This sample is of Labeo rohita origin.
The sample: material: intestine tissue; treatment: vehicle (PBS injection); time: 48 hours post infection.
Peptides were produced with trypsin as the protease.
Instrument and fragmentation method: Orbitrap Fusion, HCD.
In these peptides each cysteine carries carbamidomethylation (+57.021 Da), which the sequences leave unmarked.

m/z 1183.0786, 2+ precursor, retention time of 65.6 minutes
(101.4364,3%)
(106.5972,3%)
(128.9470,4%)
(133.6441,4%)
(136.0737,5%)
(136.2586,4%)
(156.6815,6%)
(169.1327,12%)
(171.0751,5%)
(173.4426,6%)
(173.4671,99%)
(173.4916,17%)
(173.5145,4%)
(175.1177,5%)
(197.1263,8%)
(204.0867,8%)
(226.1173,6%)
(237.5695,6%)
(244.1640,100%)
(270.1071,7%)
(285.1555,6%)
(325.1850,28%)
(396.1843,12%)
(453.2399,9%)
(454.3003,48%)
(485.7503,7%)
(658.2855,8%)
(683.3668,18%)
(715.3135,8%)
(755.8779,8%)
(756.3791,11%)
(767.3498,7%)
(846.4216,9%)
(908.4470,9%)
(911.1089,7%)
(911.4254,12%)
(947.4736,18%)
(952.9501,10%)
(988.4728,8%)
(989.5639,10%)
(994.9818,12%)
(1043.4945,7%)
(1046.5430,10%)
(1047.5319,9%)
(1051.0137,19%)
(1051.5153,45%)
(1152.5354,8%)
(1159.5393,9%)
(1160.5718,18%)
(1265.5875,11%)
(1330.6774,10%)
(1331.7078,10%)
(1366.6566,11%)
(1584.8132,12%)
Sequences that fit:
* YTPVQQGNM(ox)GLNVTYGGDPIPK 0.90
Modified residues: oxidation on M9 | Elemental formula: C104H161N27O34S | Calculated mass: 2364.1420 Da | Precursor mass error: +0.3 ppm | Bond coverage: 10 of 21 | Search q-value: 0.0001 | Observed mass: 2364.143 Da | Residues whose order the peaks leave open: Y1-T2, P3-V4, Q5-M9, G10-L11, G16-D18, P19-I20, P21-K22
Assigned peaks: y2 244.16, y4 454.30, y20^2+i 1051.52, PVQ internal 325.19, y20^2 1051.01, y7 683.37, y9 947.47, y11 1160.57, y10 1046.54, y18^2 952.95, y13 1330.68, y8 846.42, PVQQ internal 453.24, GDP internal 270.11, GLN internal 285.16, imm Y 136.07